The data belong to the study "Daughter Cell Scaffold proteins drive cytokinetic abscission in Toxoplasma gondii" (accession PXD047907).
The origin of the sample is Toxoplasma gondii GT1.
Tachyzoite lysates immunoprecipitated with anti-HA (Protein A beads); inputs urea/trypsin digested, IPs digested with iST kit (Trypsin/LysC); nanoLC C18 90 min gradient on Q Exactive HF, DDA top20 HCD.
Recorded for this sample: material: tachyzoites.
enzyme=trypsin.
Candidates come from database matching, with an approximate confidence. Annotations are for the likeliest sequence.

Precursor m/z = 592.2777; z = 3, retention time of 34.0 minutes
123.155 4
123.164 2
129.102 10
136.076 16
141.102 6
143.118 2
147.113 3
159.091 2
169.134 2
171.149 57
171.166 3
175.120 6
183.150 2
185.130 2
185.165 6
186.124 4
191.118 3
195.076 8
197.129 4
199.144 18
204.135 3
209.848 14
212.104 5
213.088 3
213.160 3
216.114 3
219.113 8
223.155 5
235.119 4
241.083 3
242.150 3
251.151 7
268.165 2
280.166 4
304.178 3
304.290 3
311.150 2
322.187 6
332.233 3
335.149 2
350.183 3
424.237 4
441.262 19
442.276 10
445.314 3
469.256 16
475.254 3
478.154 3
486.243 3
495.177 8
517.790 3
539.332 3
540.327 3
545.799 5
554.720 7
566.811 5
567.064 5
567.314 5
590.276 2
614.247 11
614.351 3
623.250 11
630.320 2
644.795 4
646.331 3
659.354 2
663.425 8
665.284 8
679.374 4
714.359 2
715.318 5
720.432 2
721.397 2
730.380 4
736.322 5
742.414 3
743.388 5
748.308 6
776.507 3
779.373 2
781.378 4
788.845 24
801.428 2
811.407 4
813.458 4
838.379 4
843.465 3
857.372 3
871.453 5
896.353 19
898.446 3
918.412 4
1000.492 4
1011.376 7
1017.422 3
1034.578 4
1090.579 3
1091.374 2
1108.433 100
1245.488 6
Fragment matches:
* 175.120 = y1 +R
* 335.149 = y2 +C(+57.02)
* 495.177 = y3 +C(+57.02)
* 665.284 = y5 +GI
* 736.322 = y6 +A
* 896.353 = y7 +C(+57.02)
* 1011.376 = y8 +D
* 1108.433 = y9 +P
* 554.720 = y9++
* 1245.488 = y10 +H
* 623.250 = y10++
* 788.845 = y13++ +FAL
* 838.379 = y14++ +V
* 199.144 = b2 +VV
* 478.154 = y3-NH3
* 614.247 = y10-H2O++
* 171.149 = a2
* 185.130 = internal-AL
* 191.118 = internal-FA-CO
* 213.088 = internal-PD
* 219.113 = internal-FA
* 223.155 = internal-LH-CO
* 235.119 = internal-HP
* 242.150 = internal-AGI
* 251.151 = internal-LH
* 322.187 = internal-ALH
* 469.256 = internal-FALH
Assignment: VVFALHPDC(+57.02)AGIC(+57.02)C(+57.02)R
ID confidence: secure
Molecular formula: C75H119N23O21S3
Intensity explained: 53%
Backbone bonds with an ion: 11 of 14
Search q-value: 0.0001
Protein match: Translation initiation factor eIF2B subunit gamma (TGGT1_216260, S7W0K0)
Position in protein: 372-386
Taxon: Toxoplasma gondii